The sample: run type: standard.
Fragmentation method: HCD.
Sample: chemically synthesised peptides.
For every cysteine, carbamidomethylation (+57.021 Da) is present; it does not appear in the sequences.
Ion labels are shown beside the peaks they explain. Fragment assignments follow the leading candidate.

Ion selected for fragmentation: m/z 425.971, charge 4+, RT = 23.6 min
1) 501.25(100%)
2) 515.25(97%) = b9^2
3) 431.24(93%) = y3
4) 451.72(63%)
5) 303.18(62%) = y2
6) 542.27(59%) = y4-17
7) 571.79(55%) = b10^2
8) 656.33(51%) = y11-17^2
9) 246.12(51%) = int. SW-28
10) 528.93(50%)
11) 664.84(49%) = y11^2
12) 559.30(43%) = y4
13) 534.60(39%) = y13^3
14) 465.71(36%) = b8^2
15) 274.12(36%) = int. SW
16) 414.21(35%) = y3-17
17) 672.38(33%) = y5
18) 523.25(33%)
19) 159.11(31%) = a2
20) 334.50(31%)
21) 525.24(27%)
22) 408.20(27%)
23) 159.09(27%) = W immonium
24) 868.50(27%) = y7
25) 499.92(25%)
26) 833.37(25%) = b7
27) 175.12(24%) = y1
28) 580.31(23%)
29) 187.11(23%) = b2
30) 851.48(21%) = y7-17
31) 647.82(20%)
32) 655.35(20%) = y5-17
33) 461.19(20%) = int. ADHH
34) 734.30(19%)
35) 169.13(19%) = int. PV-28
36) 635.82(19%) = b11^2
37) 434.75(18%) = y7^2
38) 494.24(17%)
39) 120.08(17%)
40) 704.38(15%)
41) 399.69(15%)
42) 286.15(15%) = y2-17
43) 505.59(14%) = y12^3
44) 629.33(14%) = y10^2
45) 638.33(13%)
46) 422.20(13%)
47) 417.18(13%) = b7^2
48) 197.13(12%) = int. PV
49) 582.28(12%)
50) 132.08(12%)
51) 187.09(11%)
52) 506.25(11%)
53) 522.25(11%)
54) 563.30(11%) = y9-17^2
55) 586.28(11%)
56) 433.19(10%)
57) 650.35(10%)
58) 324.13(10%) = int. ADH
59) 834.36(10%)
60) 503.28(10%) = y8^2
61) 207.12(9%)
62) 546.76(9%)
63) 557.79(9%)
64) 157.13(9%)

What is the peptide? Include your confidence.
#1 VSWADHHPVLQQQR: 0.99

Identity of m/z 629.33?
It is y10^2 at m/z 629.33: the last 10 residues (DHHPVLQQQR), charge 2+.

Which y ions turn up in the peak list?
y1, y2, y3, y4, y5, y7, y8, y10, y11, y12 and y13.